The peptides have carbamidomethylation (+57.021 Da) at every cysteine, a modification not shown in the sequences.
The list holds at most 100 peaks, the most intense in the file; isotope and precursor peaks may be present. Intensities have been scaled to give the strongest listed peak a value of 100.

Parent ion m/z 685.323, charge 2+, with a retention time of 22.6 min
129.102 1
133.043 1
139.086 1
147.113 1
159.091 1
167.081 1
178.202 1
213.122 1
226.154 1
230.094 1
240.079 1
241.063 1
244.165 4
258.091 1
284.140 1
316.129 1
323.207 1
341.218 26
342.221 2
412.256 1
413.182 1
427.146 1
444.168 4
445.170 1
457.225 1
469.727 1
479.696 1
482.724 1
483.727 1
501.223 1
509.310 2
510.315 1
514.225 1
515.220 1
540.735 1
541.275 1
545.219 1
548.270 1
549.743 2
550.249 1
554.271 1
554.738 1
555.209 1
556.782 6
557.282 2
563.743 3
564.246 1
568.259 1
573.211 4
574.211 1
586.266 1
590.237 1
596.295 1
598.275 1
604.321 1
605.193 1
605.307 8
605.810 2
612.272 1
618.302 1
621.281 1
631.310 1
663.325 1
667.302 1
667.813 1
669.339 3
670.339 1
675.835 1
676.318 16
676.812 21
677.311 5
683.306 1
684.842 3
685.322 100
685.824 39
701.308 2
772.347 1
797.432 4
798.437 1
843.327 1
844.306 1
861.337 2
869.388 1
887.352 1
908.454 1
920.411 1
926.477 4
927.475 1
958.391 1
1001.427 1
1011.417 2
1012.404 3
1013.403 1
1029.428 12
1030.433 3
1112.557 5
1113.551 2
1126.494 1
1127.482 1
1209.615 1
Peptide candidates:
  CPWEKCPAPPK [0.99]
Matched intensity: 94%; Bonds covered: 10 of 10; Order taken from the database: none
Fragment assignments:
| m/z | ion |
|---|---|
| 129.102 | y1-H2O |
| 133.043 | a1 |
| 147.113 | y1 |
| 159.091 | W immonium |
| 226.154 | y2-H2O |
| 230.094 | a2 |
| 240.079 | b2-H2O |
| 244.165 | y2 |
| 258.091 | b2 |
| 284.140 | internal PW |
| 316.129 | internal WE |
| 323.207 | y3-H2O |
| 341.218 | y3 |
| 342.221 | y3 isotope |
| 412.256 | y4 |
| 413.182 | internal PWE |
| 444.168 | b3 |
| 445.170 | b3 isotope |
| 457.225 | internal KCPA |
| 479.696 | b7++ |
| 509.310 | y5 |
| 510.315 | y5 isotope |
| 515.220 | b8++ |
| 541.275 | internal PWEK |
| 545.219 | a4 |
| 548.270 | y9-NH3++ |
| 554.738 | b9-H2O++ |
| 556.782 | y9++ |
| 557.282 | y9++ isotope |
| 563.743 | b9++ |
| 564.246 | b9++ isotope |
| 573.211 | b4 |
| 574.211 | b4 isotope |
| 605.307 | y10++ |
| 605.810 | y10++ isotope |
| 612.272 | b10++ |
| 669.339 | y6 |
| 670.339 | y6 isotope |
| 676.318 | precursor-H2O++ |
| 676.812 | precursor-NH3++ |
| 677.311 | precursor-NH3++ isotope |
| 685.322 | precursor++ |
| 685.824 | precursor++ isotope |
| 701.308 | b5 |
| 797.432 | y7 |
| 798.437 | y7 isotope |
| 843.327 | b6-H2O |
| 844.306 | b6-NH3 |
| 861.337 | b6 |
| 926.477 | y8 |
| 927.475 | y8 isotope |
| 958.391 | b7 |
| 1001.427 | a8 |
| 1011.417 | b8-H2O |
| 1012.404 | b8-NH3 |
| 1013.403 | b8-NH3 isotope |
| 1029.428 | b8 |
| 1030.433 | b8 isotope |
| 1112.557 | y9 |
| 1113.551 | y9 isotope |
| 1209.615 | y10 |

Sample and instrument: The sample: run type: standard. Fragmentation type: HCD. The sample consists of synthetic peptides.